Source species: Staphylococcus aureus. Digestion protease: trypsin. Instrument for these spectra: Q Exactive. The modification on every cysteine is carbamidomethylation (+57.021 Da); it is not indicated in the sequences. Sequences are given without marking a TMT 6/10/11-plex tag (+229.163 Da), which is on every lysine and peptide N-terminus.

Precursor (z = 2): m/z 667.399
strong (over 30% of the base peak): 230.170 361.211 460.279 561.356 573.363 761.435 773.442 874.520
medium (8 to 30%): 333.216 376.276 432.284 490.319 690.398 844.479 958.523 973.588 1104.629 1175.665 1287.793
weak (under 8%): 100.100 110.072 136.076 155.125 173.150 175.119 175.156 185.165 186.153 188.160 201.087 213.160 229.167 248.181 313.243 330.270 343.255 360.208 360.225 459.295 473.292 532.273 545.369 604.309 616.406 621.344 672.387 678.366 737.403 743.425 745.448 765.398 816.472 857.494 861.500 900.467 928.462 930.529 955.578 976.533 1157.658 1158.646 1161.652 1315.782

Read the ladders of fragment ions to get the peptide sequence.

For the precursor at m/z 667.399 in charge state 2+, the neutral mass is 1332.783 Da.

y series | from C-terminus | start H2O + H+ (19.018):
y1 376.276: +357.258 = K(+229.16)
y2 490.319: +114.043 = N
y3 561.356: +71.037 = A
y4 690.398: +129.042 = E
y5 761.435: +71.037 = A
y6 874.520: +113.085 = L/I
y7 973.588: +99.068 = V
Difference between MH+ and the last y ion: 360.20 = M with the terminal +229.16

From a start of one proton (1.007), the b ions read from the N-terminal end:
b1 361.211: +360.204 = M with the terminal +229.16
b2 460.279: +99.068 = V
b3 573.363: +113.084 = L/I
b5 773.442: +200.079 = a gap that could be A + E
b6 844.479: +71.037 = A
b7 958.523: +114.044 = N
From: last b ion; to: whole peptide (MH+ - H2O); difference: 357.26 = K(+229.16)

MVIAEANK is the matched peptide, and its calculated mass is 1332.784 Da. The steps do not tell L from I, so the letters chosen there are not shown by the ladders.

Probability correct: 99%
Marked peaks: 376.276 [y1 +K]; 490.319 [y2 +N]; 561.356 [y3 +A]; 690.398 [y4 +E]; 761.435 [y5 +A]; 874.520 [y6 +I]; 973.588 [y7 +V]; 361.211 [b1 +M]; 460.279 [b2 +V]; 573.363 [b3 +I]; 773.442 [b5 +AE]; 844.479 [b6 +A]; 958.523 [b7 +N]; 473.292 [y2-NH3]; 672.387 [y4-H2O]; 743.425 [y5-H2O]; 857.494 [y6-NH3]; 955.578 [y7-H2O]; 333.216 [a1]; 432.284 [a2]; 545.369 [a3]; 745.448 [a5]; 930.529 [a7]; 185.165 [VI-CO internal]; 201.087 [AE internal]; 213.160 [VI internal]; 230.170 [tag ion]